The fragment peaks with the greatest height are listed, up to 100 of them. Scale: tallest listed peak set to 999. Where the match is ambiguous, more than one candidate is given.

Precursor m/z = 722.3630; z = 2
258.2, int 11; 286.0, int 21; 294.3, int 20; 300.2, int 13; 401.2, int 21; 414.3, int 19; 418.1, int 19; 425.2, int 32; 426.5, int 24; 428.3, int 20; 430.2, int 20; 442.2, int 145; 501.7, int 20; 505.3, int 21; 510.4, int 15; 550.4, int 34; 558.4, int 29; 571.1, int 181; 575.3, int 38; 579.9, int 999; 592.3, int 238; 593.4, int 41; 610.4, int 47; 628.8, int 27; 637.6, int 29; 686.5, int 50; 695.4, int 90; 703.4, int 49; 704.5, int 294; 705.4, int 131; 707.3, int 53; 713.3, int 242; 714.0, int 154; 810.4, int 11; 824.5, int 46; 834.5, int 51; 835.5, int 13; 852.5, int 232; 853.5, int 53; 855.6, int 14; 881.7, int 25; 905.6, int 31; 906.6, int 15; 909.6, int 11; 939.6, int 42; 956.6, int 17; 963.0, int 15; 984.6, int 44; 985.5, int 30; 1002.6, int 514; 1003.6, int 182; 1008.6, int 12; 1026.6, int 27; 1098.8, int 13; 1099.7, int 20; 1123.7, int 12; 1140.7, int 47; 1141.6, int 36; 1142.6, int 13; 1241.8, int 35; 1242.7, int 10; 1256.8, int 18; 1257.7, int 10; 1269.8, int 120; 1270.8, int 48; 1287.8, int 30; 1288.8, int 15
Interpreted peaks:
y4	505.3
y5 +S	592.3
y8 +AIE	905.6
y9 +P	1002.6
y9²⁺	501.7
y10²⁺ +R	579.9
y11²⁺ +D	637.6
b3 +(+57.02)-LDR	442.2
b5 +PA	610.4
b7 +IE	852.5
b8 +S	939.6
b9 +S	1026.6
b11 +NE	1269.8
y3-NH3	401.2
y5-NH3	575.3
y6-H2O	703.4
y9-H2O	984.6
b3-NH3	425.2
b9-H2O	1008.6
a2	258.2
a3	414.3
a6	695.4
a7	824.5
a11	1241.8
b10²⁺ or y10-H2O²⁺	571.1
precursor-H2O²⁺	713.3
b7+i	853.5
y8+i	906.6
y9+i	1003.6
b11+i	1270.8
What it could be:
* (+57.02)-LDRPAIESSNER (probable, 90%)
Molecular formula: C58H98N20O23
Calculated mass: 1442.7114 Da
Precursor error: +0.1 ppm
Matched intensity: 72%
Backbone bonds with an ion: 9 of 11
Organism: Staphylococcus aureus
Residues whose order the peaks leave open: I6-E7, N10-E11

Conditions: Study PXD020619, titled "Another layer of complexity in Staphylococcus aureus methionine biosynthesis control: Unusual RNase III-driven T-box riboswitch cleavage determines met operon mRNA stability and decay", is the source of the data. Taxon: Staphylococcus aureus subsp. aureus str. Newman. Conditions of this sample: strain: Newman; material: cells; medium: chemically defined medium without methionine; treatment: methionine addition after methionine deprivation; dose: 10 mM methionine. Protein cleavage by trypsin. Fragments were measured at unit resolution, so match them within 0.5 m/z.